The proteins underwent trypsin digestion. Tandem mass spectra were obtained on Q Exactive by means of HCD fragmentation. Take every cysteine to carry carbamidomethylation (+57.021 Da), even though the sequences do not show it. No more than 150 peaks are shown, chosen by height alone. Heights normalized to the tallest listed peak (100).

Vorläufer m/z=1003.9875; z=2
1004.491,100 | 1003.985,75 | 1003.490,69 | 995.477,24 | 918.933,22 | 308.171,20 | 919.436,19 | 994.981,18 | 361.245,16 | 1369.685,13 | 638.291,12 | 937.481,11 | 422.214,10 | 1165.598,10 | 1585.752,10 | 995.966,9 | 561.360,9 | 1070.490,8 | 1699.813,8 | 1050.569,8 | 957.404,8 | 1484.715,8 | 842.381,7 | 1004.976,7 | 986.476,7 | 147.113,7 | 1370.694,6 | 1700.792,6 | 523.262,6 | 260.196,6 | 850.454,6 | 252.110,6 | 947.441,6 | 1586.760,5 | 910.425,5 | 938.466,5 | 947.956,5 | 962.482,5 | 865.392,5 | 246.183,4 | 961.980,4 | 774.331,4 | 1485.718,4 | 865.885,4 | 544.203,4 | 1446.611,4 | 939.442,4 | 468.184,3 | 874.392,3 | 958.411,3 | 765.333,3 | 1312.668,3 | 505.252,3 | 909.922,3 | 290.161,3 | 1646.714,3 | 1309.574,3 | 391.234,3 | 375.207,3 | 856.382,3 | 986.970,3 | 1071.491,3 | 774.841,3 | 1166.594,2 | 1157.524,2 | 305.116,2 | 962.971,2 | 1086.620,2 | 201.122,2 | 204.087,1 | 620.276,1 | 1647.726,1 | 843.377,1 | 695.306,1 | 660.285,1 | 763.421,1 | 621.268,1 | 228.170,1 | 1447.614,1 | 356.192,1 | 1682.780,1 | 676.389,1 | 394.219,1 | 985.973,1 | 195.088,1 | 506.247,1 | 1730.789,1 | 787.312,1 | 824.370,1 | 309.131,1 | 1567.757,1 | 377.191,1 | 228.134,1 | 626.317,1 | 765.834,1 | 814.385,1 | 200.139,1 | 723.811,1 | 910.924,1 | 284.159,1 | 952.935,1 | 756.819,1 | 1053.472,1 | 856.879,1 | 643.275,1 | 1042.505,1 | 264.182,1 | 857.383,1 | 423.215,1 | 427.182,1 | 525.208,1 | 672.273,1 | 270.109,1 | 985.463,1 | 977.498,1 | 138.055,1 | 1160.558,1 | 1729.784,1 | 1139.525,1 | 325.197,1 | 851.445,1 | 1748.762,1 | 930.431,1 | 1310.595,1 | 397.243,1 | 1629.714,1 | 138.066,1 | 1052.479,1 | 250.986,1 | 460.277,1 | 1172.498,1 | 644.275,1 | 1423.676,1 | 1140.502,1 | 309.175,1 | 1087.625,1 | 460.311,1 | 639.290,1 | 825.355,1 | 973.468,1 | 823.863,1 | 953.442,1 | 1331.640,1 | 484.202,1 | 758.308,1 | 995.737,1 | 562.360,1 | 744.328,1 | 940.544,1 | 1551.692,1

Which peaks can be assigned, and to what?
  147.113 y_1 +K
  260.196 y_2 +I
  361.245 y_3 +T
  460.311 y_4 +V
  561.360 y_5 +T
  676.389 y_6 +D
  763.421 y_7 +S
  850.454 y_8 +S
  937.481 y_9 +S
  1050.569 y_10 +I
  1165.598 y_11 +D
  1312.668 y_12 +F
  1369.685 y_13 +G
  1484.715 y_14 +D
  1585.752 y_15 +T
  1699.813 y_16 +N
  918.933 y_17^2 +H
  947.441 y_18^2 +G
  308.171 b_3 +LGH
  422.214 b_4 +N
  523.262 b_5 +T
  638.291 b_6 +D
  695.306 b_7 +G
  842.381 b_8 +F
  957.404 b_9 +D
  1070.490 b_10 +I
  1157.524 b_11 +S
  1446.611 b_14 +SSD
  723.811 b_14^2
  774.331 b_15^2 +T
  1646.714 b_16 +V
  823.863 b_16^2
  874.392 b_17^2 +T
  1567.757 y_15-H2O
  1682.780 y_16-NH3
  909.922 y_17-H2O^2
  910.425 y_17-NH3^2
  290.161 b_3-H2O
  505.252 b_5-H2O
  620.276 b_6-H2O
  621.268 b_6-NH3
  824.370 b_8-H2O
  825.355 b_8-NH3
  1052.479 b_10-H2O
  1053.472 b_10-NH3
  1139.525 b_11-H2O
  1140.502 b_11-NH3
  765.333 b_15-H2O^2
  1629.714 b_16-NH3
  1729.784 b_17-H2O
  865.392 b_17-H2O^2
  394.219 a_4
  814.385 a_8
  994.981 precursor-H2O^2
  995.477 precursor-NH3^2
  1003.985 precursor^2
  195.088 int. GH
  201.122 int. IS
  252.110 int. HN
  309.131 int. GHN
  468.184 int. HNTD
  309.175 b_3+i
  423.215 b_4+i
  562.360 y_5+i
  639.290 b_6+i
  765.834 b_15-H2O^2+i
  910.924 y_17-NH3^2+i
  919.436 y_17^2+i
  958.411 b_9+i
  1004.491 precursor^2+i
  1071.491 b_10+i
  1166.594 y_11+i
  1370.694 y_13+i
  1447.614 b_14+i
  1485.718 y_14+i
  1586.760 y_15+i
  1647.726 b_16+i
  1730.789 b_17-H2O+i

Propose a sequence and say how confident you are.
LGHNTDGFDISSSDTVTIK (high)

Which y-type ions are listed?
y1, y2, y3, y4, y5, y6, y7, y8, y9, y10, y11, y12, y13, y14, y15, y16, y17 and y18.

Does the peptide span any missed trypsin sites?
No missed sites.